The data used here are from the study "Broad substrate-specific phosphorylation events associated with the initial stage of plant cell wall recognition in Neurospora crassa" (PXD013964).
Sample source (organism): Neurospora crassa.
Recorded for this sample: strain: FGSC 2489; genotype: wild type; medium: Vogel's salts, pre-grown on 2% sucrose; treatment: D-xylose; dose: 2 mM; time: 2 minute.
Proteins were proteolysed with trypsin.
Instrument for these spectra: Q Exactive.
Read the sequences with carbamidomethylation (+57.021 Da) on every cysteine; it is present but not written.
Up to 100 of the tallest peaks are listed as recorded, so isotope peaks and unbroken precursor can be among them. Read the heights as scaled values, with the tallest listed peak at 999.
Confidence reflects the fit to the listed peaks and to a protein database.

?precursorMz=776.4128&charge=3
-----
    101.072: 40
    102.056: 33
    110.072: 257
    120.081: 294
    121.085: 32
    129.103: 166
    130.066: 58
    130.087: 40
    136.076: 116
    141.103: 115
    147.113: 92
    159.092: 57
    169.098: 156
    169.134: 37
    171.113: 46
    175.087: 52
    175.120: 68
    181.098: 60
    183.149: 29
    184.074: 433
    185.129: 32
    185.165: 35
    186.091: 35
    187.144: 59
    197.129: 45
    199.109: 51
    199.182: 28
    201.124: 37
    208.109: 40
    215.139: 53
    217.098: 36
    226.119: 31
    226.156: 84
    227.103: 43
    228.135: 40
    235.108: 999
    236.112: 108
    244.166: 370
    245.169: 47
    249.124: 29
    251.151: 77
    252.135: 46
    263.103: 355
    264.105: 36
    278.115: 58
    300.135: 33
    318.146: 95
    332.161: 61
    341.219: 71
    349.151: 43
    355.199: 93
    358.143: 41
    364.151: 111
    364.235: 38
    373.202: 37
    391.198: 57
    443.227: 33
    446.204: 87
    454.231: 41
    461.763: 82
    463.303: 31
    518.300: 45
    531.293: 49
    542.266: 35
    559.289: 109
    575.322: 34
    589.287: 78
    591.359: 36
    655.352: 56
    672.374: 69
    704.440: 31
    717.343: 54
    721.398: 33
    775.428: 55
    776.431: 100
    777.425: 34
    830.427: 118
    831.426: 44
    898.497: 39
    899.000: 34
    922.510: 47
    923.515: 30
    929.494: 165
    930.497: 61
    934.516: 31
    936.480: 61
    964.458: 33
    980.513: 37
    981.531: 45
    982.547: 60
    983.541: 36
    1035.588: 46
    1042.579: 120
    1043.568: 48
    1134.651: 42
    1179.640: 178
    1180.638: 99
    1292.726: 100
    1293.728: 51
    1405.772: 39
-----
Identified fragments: 147.113 y1, 244.166 y2, 589.287 y5, 717.343 y6, 830.427 y7, 929.494 y8, 1042.579 y9, 1179.640 y10, 1292.726 y11, 898.497 y15++, 982.547 y17++, 263.103 b2, 364.151 b3, 129.103 y1-H2O, 130.087 y1-NH3, 226.156 y2-H2O, 355.199 y3-H2O, 235.108 a2, 141.103 int(PA-CO), 169.098 int(PA), 171.113 int(TP-CO), 181.098 int(TP-H2O), 199.109 int(TP), 227.103 int(EP), 228.135 int(NL), 249.124 int(FT), 251.151 int(IH), 278.115 int(YN), 332.161 int(PAY), 341.219 int(NLL), 349.151 int(AYN), 364.235 int(LIH), 391.198 int(YNL), 446.204 int(PAYN), 463.303 int(IHLV), 559.289 int(PAYNL), 672.374 int(PAYNLL), 101.072 immonium Q, 102.056 immonium E, 110.072 immonium H, 120.081 immonium F, 136.076 immonium Y, 121.085 immonium F iso1, 236.112 a2 iso1, 245.169 y2 iso1, 264.105 b2 iso1, 831.426 y7 iso1, 899.000 y15++ iso1, 930.497 y8 iso1, 1180.638 y10 iso1, 1293.728 y11 iso1
Hits: {"DFTPAYNLLIHLVLQSEEPK": 0.99}
Mods: none | Precursor error: -1.9 ppm | Bond coverage: 12 of 19 | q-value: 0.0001 | Source protein: Eukaryotic translation initiation factor 3 subunit M (NCU02813, Q7SEK1) | Location: 60-79 | Organism: Neurospora crassa | Residues whose order the peaks leave open: D1-F2, P4-A5, Y6-L9, S16-E18